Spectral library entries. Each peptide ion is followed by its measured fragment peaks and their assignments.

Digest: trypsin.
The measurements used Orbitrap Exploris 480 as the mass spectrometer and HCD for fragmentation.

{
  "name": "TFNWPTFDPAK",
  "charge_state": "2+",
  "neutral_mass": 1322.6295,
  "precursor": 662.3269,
  "peak_list": {"101.072": 2, "110.072": 2, "120.081": [7, "imm F"], "129.103": [4, "y1-H2O"], "130.066": 2, "130.087": [2, "y1-NH3"], "147.113": [5, "y1"], "156.078": 1, "159.093": [5, "imm W"], "169.097": [2, "int(PA)"], "176.109": 2, "177.104": 2, "199.109": [1, "int(PT)"], "218.151": [3, "y2"], "221.130": [55, "a2"], "249.091": 1, "249.125": [28, "b2"], "256.110": 3, "262.121": [5, "int(FN)"], "273.136": [17, "int(NW-CO)"], "283.120": 2, "284.104": 1, "297.194": [2, "y3-H2O"], "301.129": [4, "int(NW)"], "315.205": [34, "y3"], "328.168": 1, "335.173": [2, "a3"], "345.157": [1, "b3-H2O"], "363.168": [25, "b3"], "388.206": [3, "y7(2+)"], "412.222": [1, "y4-H2O"], "430.234": [6, "y4"], "431.175": 1, "461.206": [18, "int(PTFD)"], "481.245": [2, "y8(2+)"], "504.227": 3, "521.255": [5, "a4"], "529.752": [1, "y9-NH3(2+)"], "532.226": [2, "b4-NH3"], "549.248": [4, "b4"], "558.261": [1, "int(PTFDP)"], "577.304": [4, "y5"], "601.301": 1, "629.294": [4, "int(PTFDPA)"], "647.291": 6, "653.808": [3, "precursor-NH3(2+)"], "678.350": [8, "y6"], "757.393": [4, "y7-H2O"], "761.327": 1, "775.403": [100, "y7"], "815.385": 1, "833.393": 1, "943.469": [2, "y8-H2O"], "944.454": [1, "y8-NH3"], "961.484": [19, "y8"], "992.424": [2, "b8-NH3"], "1058.502": [5, "y9-NH3"], "1075.527": [22, "y9"], "1233.569": 1}
}
Assignment confidence: very strong, 99%

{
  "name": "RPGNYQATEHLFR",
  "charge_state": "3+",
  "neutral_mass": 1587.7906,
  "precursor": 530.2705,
  "peak_list": {"101.071": [6, "imm Q"], "102.055": [5, "imm E"], "110.072": [13, "imm H"], "120.081": [13, "imm F"], "136.076": [56, "imm Y"], "173.093": 14, "175.120": [11, "y1"], "201.088": 29, "218.151": 5, "219.150": 24, "240.134": 4, "247.145": 15, "280.653": 7, "286.670": [13, "y4(2+)"], "322.189": [8, "y2"], "334.141": 5, "349.241": 50, "350.165": [4, "b6-NH3(2+)"], "353.218": 4, "358.678": [6, "b6(2+)"], "364.153": 5, "394.198": [5, "b7(2+)"], "401.716": [6, "y6(2+)"], "416.298": 4, "425.228": [20, "b4"], "430.773": 46, "433.210": 12, "435.273": [14, "y3"], "465.254": 4, "476.234": 5, "477.240": 6, "487.339": 12, "502.303": 5, "518.596": 6, "524.270": [12, "precursor-H2O(3+)"], "524.601": [22, "precursor-NH3(3+)"], "528.291": 43, "560.298": [7, "a5"], "572.334": [24, "y4"], "575.307": 6, "576.308": 9, "577.771": [4, "b10(2+)"], "588.292": [17, "b5"], "600.422": 14, "605.318": 10, "627.361": 14, "676.357": 8, "677.358": 22, "678.360": 28, "697.475": 100, "701.375": [17, "y5"], "716.349": [13, "b6"], "742.383": 14, "759.394": 4, "787.398": 7, "790.439": 3, "791.438": 4, "802.423": [18, "y6"], "813.425": 36, "860.542": 29, "873.464": [18, "y7"], "888.431": [4, "b8"], "960.485": 5, "1017.480": [8, "b9"]}
}
Assignment confidence: strong, 90%

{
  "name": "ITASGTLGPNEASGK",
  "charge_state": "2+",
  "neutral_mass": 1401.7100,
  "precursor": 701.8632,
  "peak_list": {"129.103": [38, "y1-H2O"], "130.087": [11, "y1-NH3"], "135.627": 4, "147.114": [24, "y1"], "187.145": [25, "a2"], "197.129": [23, "b2-H2O"], "200.141": 7, "204.136": [7, "y2"], "215.140": [25, "b2"], "260.126": [5, "int(TAS)"], "260.200": 4, "268.167": [19, "b3-H2O"], "272.162": [4, "int(GTL)"], "291.169": [5, "y3"], "299.137": 6, "317.220": 11, "362.204": [6, "y4"], "371.231": 8, "384.219": 5, "400.184": 4, "464.191": 10, "485.306": 5, "495.254": 6, "497.757": 5, "503.277": 8, "506.767": [5, "y11-H2O(2+)"], "513.269": [14, "b6-H2O"], "531.284": [5, "b6"], "550.273": [6, "y12-H2O(2+)"], "559.272": [5, "y12(2+)"], "567.787": 21, "572.782": 6, "574.327": 5, "585.797": [5, "y13-H2O(2+)"], "615.331": 5, "624.333": 10, "626.350": [6, "b7-H2O"], "629.323": 5, "638.327": 4, "645.833": 10, "652.845": 24, "669.322": 4, "671.375": 68, "692.847": [6, "precursor-H2O(2+)"], "693.367": 22, "716.348": 5, "733.377": 17, "741.360": [7, "y8-H2O"], "759.368": [100, "y8"], "872.448": [30, "y9"], "901.477": 5, "919.444": 14, "973.494": [16, "y10"], "988.471": 6, "1030.515": [31, "y11"], "1083.551": 26, "1117.553": [31, "y12"], "1134.573": 16, "1144.556": 5, "1170.574": [6, "y13-H2O"], "1188.587": [36, "y13"], "1257.633": 11, "1275.648": 5, "1289.657": [9, "y14"]}
}
Assignment confidence: very strong, 99%